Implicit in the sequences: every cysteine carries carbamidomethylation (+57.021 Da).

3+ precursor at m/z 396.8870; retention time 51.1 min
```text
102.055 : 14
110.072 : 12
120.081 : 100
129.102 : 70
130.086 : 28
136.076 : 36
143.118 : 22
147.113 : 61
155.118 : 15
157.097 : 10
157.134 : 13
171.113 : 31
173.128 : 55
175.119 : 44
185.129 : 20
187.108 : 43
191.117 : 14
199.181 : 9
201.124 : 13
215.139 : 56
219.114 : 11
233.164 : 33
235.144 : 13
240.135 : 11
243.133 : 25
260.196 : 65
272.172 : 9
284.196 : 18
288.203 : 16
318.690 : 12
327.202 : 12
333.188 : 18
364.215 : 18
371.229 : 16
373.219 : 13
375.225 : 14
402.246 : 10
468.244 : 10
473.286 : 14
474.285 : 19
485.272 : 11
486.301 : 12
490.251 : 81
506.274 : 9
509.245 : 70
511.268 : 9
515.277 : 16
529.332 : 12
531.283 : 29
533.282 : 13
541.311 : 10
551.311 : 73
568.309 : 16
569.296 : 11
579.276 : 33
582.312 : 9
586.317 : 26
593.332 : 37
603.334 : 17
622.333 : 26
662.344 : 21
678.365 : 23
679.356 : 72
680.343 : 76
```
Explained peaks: imm. E at 102.055 | y1-H2O at 129.102 | y1-NH3 at 130.086 | y1 at 147.113 | b2-H2O at 240.135 | y2 at 260.196 | b3 at 371.229 | y3 at 375.225 | b4-NH3 at 468.244 | b4 at 485.272 | y4 at 490.251 | b5-H2O at 568.309 | b5-NH3 at 569.296 | b5 at 586.317 | y5 at 603.334
Candidate: KEINTLDDLK (99%)
PTMs: none
Monoisotopic mass: 1187.6398 Da
Error: -0.5 ppm
Share of listed intensity explained: 26%
Backbone bonds with an ion: 7 of 9
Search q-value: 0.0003
Precursor neutral mass: 1187.639 Da
Residues whose order the peaks leave open: K1-I3

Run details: Peptides were produced with trypsin as the protease. Spectra were acquired by HCD fragmentation; the instrument was Orbitrap Exploris 480.